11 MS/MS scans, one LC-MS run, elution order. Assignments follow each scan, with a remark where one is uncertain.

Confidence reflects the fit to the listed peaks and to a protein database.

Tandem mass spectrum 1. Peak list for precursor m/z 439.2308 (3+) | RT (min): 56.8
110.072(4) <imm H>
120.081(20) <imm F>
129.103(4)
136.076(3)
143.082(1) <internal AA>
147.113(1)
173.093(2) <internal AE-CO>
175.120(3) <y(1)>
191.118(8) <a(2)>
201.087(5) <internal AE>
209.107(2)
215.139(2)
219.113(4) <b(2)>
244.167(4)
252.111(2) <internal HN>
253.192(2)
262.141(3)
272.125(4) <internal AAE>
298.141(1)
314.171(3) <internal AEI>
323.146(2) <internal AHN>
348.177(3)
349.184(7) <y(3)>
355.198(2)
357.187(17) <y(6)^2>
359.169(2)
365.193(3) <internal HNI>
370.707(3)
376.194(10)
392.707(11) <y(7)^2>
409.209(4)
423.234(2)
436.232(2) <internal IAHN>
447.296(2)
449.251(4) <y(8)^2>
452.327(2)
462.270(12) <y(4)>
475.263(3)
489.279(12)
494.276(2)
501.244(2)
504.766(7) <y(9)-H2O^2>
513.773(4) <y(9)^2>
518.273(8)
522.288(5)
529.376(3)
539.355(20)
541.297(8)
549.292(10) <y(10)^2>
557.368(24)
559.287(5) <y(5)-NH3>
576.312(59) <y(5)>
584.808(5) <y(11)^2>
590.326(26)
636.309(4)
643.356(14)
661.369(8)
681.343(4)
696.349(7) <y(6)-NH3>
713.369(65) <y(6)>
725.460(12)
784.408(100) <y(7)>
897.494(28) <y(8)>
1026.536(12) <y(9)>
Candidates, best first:
1. FAAEIAHNISSR, 0.99
Calculated mass: 1314.6680 Da
Error: +1.9 ppm
Explained intensity: 67%
Order not fixed by the main ion series: none

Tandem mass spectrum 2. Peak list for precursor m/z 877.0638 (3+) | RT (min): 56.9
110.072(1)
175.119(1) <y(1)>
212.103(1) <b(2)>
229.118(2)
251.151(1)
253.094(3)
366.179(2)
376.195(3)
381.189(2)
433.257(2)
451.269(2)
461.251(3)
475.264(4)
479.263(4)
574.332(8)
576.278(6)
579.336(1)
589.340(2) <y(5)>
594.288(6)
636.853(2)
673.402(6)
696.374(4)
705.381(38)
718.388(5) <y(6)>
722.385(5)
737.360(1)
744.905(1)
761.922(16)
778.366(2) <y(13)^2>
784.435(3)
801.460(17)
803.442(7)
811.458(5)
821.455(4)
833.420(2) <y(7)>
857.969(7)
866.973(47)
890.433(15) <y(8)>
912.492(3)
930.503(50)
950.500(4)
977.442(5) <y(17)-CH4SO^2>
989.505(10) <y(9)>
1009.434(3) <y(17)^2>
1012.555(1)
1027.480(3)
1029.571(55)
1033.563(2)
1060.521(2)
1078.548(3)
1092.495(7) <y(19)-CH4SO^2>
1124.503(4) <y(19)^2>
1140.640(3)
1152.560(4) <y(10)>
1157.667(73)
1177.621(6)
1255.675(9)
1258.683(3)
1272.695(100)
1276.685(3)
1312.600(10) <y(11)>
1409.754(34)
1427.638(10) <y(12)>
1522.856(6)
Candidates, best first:
1. NPGIMVGM(+15.99)EEKDC(+57.02)YVGDEAQSKR, 0.75
2. NPGIM(+15.99)VGMEEKDC(+57.02)YVGDEAQSKR, 0.15
Same sequence; the site is what is uncertain.

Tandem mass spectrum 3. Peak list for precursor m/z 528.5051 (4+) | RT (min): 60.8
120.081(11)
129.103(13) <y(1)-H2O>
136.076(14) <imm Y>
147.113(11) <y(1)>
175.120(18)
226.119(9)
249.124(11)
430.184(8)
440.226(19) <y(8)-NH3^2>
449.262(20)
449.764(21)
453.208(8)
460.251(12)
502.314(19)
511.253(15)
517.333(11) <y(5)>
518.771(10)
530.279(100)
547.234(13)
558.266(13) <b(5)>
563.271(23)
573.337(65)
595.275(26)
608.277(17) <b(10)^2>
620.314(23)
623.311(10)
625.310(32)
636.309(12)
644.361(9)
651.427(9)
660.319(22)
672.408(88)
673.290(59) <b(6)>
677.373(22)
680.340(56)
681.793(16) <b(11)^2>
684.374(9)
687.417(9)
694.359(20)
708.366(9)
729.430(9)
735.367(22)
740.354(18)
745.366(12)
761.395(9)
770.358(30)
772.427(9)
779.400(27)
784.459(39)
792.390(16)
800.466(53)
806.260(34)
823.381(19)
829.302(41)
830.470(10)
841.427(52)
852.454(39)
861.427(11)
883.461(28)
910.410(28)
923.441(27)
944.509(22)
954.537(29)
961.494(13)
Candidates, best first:
1. TREGNDLYHEM(+15.99)MTTGVIK, 0.80
2. TREGNDLYHEMM(+15.99)TTGVIK, 0.10
Same sequence; the site is what is uncertain.

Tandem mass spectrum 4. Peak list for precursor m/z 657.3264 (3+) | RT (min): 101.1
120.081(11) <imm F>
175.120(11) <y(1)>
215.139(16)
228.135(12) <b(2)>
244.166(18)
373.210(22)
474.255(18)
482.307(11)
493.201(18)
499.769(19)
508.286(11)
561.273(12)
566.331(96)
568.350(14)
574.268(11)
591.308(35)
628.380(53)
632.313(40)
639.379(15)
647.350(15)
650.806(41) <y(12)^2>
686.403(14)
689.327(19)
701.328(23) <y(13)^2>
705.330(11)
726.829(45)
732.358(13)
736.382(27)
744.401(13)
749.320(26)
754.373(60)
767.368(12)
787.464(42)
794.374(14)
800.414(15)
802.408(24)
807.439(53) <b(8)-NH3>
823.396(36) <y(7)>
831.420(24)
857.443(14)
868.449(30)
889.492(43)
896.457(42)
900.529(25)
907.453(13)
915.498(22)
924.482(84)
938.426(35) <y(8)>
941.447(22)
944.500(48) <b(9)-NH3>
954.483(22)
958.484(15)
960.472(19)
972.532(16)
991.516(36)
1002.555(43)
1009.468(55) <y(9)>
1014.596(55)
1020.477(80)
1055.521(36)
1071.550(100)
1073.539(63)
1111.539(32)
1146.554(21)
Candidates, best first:
1. INIIDTPGHADFSGEVER, 0.90
Calculated mass: 1968.9541 Da
Error: +1.6 ppm
Explained intensity: 17%
Order not fixed by the main ion series: I1-N2, I3-D5, P7-H9, F12-E17

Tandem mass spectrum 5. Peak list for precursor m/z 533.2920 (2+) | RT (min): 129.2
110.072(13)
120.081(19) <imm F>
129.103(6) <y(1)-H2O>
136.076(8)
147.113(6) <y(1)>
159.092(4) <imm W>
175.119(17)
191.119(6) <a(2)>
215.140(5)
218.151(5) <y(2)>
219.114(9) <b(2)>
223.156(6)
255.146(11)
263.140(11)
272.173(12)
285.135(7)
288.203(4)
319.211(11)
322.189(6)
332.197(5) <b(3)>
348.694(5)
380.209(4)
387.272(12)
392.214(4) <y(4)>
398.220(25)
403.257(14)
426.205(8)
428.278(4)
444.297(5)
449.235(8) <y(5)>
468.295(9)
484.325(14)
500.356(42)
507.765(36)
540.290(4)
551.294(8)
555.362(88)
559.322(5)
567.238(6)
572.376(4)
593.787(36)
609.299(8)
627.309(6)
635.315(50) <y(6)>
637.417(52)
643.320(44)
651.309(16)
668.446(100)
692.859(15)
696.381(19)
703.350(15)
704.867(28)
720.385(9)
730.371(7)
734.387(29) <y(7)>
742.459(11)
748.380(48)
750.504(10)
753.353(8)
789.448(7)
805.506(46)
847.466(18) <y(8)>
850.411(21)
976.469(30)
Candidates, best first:
1. FALVWGSSAK, 0.90
Calculated mass: 1064.5655 Da
Error: +3.7 ppm
Explained intensity: 15%
Order not fixed by the main ion series: F1-A2

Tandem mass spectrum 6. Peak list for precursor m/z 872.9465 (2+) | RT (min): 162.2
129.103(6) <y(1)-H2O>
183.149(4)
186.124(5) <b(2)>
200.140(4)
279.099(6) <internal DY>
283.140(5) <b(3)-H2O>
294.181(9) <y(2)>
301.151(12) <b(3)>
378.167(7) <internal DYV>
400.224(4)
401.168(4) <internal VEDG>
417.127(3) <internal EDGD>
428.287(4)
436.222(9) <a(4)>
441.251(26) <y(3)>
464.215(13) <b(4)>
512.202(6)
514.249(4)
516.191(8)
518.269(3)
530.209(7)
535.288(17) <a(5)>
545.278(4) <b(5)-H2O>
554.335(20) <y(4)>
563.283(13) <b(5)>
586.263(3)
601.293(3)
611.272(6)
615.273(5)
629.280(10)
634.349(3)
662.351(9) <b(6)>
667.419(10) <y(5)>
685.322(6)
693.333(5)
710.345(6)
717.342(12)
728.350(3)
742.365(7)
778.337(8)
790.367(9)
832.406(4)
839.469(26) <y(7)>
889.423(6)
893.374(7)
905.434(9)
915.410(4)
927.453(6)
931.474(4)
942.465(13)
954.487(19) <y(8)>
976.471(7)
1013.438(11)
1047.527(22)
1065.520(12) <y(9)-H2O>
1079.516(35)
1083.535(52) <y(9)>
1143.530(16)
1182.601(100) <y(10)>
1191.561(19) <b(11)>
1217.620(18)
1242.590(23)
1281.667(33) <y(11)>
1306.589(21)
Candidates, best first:
1. GKDYVVEDGDIIFFK, 0.99
Calculated mass: 1743.8720 Da
Error: +3.7 ppm
Explained intensity: 56%
Order not fixed by the main ion series: G1-K2, G9-D10, F14-K15

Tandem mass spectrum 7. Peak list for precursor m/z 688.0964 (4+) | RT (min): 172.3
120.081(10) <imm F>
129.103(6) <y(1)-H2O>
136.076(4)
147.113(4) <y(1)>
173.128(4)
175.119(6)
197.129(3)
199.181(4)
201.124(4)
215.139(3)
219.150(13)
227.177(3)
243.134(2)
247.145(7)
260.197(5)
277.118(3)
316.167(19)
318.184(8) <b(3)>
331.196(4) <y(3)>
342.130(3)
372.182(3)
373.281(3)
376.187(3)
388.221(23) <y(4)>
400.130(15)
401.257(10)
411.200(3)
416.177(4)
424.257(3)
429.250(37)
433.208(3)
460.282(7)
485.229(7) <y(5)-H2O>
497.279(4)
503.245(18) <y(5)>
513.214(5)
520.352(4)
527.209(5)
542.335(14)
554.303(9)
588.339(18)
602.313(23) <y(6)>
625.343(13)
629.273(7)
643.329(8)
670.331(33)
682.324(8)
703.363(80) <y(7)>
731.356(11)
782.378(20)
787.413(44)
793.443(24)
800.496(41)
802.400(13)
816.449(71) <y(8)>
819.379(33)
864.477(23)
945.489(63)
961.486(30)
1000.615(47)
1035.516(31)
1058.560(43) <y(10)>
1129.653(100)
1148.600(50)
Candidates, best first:
1. FGIVEGLM(+15.99)TTVHAM(+15.99)TANQLTVDGPSK, 0.90
Calculated mass: 2748.3463 Da
Error: +3.7 ppm
Explained intensity: 26%
Order not fixed by the main ion series: F1-I3, V4-A16, N17-Q18, P24-S25

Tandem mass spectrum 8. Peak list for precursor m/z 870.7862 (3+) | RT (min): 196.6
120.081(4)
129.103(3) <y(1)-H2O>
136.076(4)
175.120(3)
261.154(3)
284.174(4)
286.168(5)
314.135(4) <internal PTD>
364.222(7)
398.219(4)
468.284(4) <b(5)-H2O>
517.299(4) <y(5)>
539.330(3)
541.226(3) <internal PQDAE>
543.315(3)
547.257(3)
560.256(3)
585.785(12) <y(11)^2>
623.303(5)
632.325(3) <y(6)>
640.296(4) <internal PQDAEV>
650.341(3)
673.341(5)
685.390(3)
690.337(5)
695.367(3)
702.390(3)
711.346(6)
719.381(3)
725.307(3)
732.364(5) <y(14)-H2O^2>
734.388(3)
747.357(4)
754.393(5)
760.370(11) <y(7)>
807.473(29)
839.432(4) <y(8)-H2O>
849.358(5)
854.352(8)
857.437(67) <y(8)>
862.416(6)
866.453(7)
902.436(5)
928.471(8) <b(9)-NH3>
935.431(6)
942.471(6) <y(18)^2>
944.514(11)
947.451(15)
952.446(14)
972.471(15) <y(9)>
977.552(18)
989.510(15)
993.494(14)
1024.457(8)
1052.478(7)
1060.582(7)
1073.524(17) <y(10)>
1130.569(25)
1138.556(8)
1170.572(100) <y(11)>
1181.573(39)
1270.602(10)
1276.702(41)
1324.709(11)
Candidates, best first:
1. TALLSIQAM(+15.99)LADPVPTDPQDAEVAK, 0.90
Calculated mass: 2609.3258 Da
Error: +4.2 ppm
Explained intensity: 40%
Order not fixed by the main ion series: T1-Q7, A8-V14, A21-K25

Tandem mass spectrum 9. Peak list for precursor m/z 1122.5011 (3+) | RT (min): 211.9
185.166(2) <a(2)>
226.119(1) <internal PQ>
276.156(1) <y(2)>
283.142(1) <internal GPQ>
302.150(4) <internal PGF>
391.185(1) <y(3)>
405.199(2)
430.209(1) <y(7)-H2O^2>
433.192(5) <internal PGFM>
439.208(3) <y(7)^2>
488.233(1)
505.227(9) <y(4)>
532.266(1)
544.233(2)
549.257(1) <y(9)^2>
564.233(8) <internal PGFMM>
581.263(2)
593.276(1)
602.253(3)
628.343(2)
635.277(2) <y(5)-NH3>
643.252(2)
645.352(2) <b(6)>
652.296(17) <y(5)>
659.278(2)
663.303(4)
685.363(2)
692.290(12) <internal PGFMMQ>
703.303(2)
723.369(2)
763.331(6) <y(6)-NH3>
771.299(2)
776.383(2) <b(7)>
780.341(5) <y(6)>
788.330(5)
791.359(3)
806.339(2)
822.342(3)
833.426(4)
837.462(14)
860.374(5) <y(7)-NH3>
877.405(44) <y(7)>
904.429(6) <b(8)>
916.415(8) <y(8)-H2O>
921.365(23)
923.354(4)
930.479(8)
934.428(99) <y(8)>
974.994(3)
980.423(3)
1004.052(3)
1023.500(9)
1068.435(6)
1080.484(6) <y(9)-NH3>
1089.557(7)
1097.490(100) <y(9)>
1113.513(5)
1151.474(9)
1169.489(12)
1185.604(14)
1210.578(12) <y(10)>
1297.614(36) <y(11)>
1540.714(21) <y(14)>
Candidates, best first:
1. VIPGFMMQGGDFTNGDGTGGESIYGPQFNDEK, 0.90
Calculated mass: 3364.4653 Da
Error: +4.8 ppm
Explained intensity: 72%
Order not fixed by the main ion series: V1-M6, G9-T18, G19-E21, E31-K32

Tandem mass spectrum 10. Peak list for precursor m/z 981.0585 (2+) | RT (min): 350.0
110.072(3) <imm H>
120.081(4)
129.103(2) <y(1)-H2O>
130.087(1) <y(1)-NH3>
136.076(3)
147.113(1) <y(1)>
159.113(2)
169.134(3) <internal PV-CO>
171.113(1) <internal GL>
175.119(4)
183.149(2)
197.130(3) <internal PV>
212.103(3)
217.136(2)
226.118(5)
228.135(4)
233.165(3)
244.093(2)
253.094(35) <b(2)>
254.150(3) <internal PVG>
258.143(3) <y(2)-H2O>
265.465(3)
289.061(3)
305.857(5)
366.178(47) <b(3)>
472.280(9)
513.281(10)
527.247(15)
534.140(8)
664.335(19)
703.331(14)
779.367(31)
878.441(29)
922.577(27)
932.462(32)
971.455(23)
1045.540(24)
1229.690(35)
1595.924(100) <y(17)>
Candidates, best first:
1. DHLPVGLLSAATAAAALLEK, 0.60

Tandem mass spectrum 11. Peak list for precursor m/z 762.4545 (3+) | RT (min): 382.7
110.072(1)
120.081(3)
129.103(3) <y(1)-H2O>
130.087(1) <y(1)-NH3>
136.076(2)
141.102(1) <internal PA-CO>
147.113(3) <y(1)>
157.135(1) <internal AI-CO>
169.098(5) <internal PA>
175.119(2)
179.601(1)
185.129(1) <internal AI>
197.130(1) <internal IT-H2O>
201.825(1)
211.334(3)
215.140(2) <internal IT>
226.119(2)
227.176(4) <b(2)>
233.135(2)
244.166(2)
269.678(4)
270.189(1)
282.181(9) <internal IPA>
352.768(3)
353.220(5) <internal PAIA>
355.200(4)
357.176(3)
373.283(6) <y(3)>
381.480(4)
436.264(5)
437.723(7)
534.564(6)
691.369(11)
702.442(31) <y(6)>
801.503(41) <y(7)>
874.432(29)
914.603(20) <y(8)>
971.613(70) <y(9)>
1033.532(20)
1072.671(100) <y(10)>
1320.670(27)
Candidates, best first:
1. IIPAIATTTAM(+15.99)ITGLVSLELLK, 0.90
Calculated mass: 2284.3328 Da
Error: +3.9 ppm
Explained intensity: 68%
Order not fixed by the main ion series: P3-I12, S17-E19

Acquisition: Species in the dataset: Homo sapiens and Toxoplasma gondii RH. Sample details: strain: RH AP2XII-1 mAID / AP2XI-2 mAID; material: infected human foreskin fibroblast cells; genotype: AP2XII-1 and AP2XI-2 conditional double knockdown (auxin-inducible degron); treatment: indole-3-acetic acid (AP2 depletion); time: 48 h; medium: DMEM with 10% fetal bovine serum. The protease used was trypsin. Source instrument: Q Exactive HF.